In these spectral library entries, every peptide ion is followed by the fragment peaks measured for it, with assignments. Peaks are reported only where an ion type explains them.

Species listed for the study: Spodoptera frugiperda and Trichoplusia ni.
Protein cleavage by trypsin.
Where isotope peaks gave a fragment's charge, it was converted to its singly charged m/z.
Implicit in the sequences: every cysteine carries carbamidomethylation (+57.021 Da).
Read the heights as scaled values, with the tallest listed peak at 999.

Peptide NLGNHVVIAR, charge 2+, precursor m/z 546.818
-----
1. 158.09, 13 "y1-NH3+"
2. 175.12, 104 "y1+"
3. 200.14, 378 "a2+"
4. 211.11, 31 "b2-NH3+"
5. 228.13, 170 "b2+"
6. 229.13, 14 "y2-NH3+"
7. 237.13, 27 "internal-HV"
8. 246.16, 68 "y2+"
9. 252.11, 16 "internal-NH"
10. 268.13, 11 "b3-NH3+"
11. 285.16, 40 "b3+"
12. 309.13, 33 "internal-GNH"
13. 351.18, 14 "internal-NHV"
14. 359.24, 106 "y3+"
15. 399.20, 15 "b4+"
16. 404.74, 55 "y7++"
17. 408.20, 34 "internal-GNHV"
18. 458.31, 347 "y4+"
19. 489.80, 183 "y9++"
20. 508.26, 51 "a5+"
21. 519.23, 30 "b5-NH3+"
22. 536.26, 61 "b5+"
23. 537.81, 38 "precursor-H2O++"
24. 557.38, 346 "y5+"
25. 607.33, 33 "a6+"
26. 618.30, 29 "b6-NH3+"
27. 635.32, 33 "b6+"
28. 694.44, 435 "y6+"
29. 734.40, 31 "b7+"
30. 808.48, 147 "y7+"
31. 847.49, 26 "b8+"
32. 848.47, 180 "y8-NH3+"
33. 865.50, 999 "y8+"
34. 961.56, 49 "y9-NH3+"
35. 1092.63, 748 "precursor+"
-----
Probability correct: 99%